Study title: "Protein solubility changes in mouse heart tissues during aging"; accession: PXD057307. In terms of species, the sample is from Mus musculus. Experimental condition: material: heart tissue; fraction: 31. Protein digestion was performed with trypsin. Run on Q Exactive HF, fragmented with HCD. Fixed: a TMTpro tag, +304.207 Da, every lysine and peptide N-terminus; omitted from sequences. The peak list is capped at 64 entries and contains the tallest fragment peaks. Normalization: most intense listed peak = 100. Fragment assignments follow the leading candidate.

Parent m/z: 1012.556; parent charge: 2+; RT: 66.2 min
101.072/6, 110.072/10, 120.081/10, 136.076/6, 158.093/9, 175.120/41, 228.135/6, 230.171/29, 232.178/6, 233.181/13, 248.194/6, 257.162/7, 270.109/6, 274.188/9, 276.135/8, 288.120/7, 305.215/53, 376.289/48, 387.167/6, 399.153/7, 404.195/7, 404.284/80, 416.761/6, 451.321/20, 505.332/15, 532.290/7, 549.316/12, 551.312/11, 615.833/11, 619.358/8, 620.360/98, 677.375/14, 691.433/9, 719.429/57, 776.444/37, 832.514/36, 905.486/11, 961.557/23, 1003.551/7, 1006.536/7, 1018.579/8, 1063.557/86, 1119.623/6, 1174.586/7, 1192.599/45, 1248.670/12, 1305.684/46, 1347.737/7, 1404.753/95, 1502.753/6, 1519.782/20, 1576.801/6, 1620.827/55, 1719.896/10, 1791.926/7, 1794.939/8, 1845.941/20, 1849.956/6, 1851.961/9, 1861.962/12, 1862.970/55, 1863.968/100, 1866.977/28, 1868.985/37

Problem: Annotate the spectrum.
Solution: y1 at 175.12, y2 at 274.19, y4 at 549.32, y5 at 677.38, y6 at 776.44, y7 at 905.49, y8 at 1006.54, y9 at 1063.56, y10 at 1192.60, y11 at 1305.68, y12 at 1404.75, y13 at 1519.78, y14 at 1620.83, b1 at 404.28, b2 at 505.33, b3 at 620.36, b4 at 719.43, b5 at 832.51, b6 at 961.56, b7 at 1018.58, b8 at 1119.62, b9 at 1248.67, b10 at 1347.74, y1-NH3 at 158.09, y2-NH3 at 257.16, y10-H2O at 1174.59, y13-NH3 at 1502.75, a1 at 376.29, a4 at 691.43, precursor-H2O++ at 1003.55, VQ internal at 228.14, EGT-H2O internal at 270.11, QF internal at 276.14, EGT internal at 288.12, QFQ internal at 404.20, immonium Q at 101.07, immonium F at 120.08, whole tag at 305.22

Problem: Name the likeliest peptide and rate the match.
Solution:
* VTDVIEGTEVQFQVR 0.99

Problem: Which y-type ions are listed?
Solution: y1, y2, y4, y5, y6, y7, y8, y9, y10, y11, y12, y13 and y14.

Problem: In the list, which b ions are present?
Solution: b1, b2, b3, b4, b5, b6, b7, b8, b9 and b10.